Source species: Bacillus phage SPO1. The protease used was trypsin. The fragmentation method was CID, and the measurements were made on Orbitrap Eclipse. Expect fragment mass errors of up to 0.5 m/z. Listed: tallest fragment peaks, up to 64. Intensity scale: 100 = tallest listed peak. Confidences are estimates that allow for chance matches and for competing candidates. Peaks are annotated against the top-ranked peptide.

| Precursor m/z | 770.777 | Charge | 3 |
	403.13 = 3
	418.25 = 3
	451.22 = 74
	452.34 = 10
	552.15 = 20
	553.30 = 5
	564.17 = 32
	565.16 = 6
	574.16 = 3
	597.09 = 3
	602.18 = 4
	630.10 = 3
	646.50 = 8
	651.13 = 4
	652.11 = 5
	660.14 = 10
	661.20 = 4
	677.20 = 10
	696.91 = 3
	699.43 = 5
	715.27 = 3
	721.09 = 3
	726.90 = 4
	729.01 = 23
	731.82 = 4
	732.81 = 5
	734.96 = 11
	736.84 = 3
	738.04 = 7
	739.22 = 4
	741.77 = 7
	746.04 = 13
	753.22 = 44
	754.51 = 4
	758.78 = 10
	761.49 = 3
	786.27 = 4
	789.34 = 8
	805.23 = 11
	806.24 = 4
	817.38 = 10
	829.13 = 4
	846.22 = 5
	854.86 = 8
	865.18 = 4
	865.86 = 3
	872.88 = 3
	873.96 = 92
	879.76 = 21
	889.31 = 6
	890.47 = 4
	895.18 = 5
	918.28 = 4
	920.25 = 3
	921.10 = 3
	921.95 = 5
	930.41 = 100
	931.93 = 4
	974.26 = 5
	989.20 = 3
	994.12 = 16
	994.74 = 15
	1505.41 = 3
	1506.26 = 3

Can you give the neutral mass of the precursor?
2309.309 Da, obtained as 3 × (m/z − 1.00728).

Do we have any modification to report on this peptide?
Yes, it is modified: a TMTpro tag on the N-terminus and a TMTpro tag on K14.

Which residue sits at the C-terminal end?
Lysine, K.

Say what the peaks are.
451.22 y1, 564.17 y2, 677.20 y3, 805.23 y4, 403.13 y4(2+), 574.16 y7(2+), 660.14 b3, 920.25 b5, 1505.41 b10, 753.22 b10(2+), 817.38 b11(2+), 873.96 b12(2+), 930.41 b13(2+), 452.34 y1+i, 565.16 y2+i, 661.20 b3+i, 806.24 y4+i, 1506.26 b10+i

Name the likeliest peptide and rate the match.
(tmtpro)-ELLPYNEENVQLIK(tmtpro)
Chance of being right: 0.99

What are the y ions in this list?
y1, y2, y3, y4 and y7.

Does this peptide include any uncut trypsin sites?
No missed cleavages.

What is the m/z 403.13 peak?
m/z 403.13 = y4(2+); the last 4 residues (QLIK), charge 2+.